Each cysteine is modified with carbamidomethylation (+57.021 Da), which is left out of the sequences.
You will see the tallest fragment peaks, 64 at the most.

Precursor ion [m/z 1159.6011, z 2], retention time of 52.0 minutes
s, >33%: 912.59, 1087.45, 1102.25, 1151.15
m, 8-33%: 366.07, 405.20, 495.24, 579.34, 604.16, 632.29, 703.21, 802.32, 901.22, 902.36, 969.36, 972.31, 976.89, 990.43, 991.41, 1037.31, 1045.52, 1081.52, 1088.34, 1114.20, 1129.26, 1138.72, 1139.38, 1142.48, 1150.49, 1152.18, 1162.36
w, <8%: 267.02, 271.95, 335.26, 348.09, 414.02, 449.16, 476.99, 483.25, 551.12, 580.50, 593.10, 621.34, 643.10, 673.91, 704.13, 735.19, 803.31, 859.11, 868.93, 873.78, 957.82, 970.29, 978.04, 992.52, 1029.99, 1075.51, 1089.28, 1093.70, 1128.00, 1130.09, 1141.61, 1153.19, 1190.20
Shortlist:
1. DLHEHAVVADAVAAALRPFCR (confidence 0.99)
Calculated mass: 2317.1750 Da
Precursor error: +5.5 ppm
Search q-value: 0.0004
Protein: Isochorismate synthase DhbC (dhbC, P45744)
Protein positions: 242-262
Residues whose order the peaks leave open: A11-A13, A14-L16, P18-F19, C20-R21
Peak assignments: 335.26 [y2] | 348.09 [b3-H2O] | 366.07 [b3] | 476.99 [b4-H2O] | 495.24 [b4] | 579.34 [y4] | 580.50 [y4 13C] | 604.16 [a5] | 632.29 [b5] | 673.91 [y12++] | 703.21 [b6] | 704.13 [b6 13C] | 735.19 [y5] | 802.32 [b7] | 803.31 [b7 13C] | 901.22 [b8] | 912.59 [y17++] | 972.31 [b9] | 976.89 [y18++] | 990.43 [y8] | 991.41 [y8 13C] | 1045.52 [y19++] | 1087.45 [b10] | 1088.34 [b10 13C] | 1102.25 [y20++] | 1150.49 [precursor-H2O++]

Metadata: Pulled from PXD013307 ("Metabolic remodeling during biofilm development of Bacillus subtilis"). organism=Bacillus subtilis subsp. subtilis NCIB 3610 = ATCC 6051 = DSM 10. Cell pellets lysed in 6 M guanidine HCl with heating, methanol precipitation, reduction/alkylation (TCEP/CAA) in urea, overnight trypsin digestion, Strata-X desalting; peptides analysed by nanoLC-MS/MS on Orbitrap instruments. Conditions of this sample: strain: NCIB 3610; material: pellicle biofilm cells; time: 32 h. Cleavage enzyme: trypsin. Fragmentation | HCD. The fragment scans are low resolution (about ±0.5 m/z).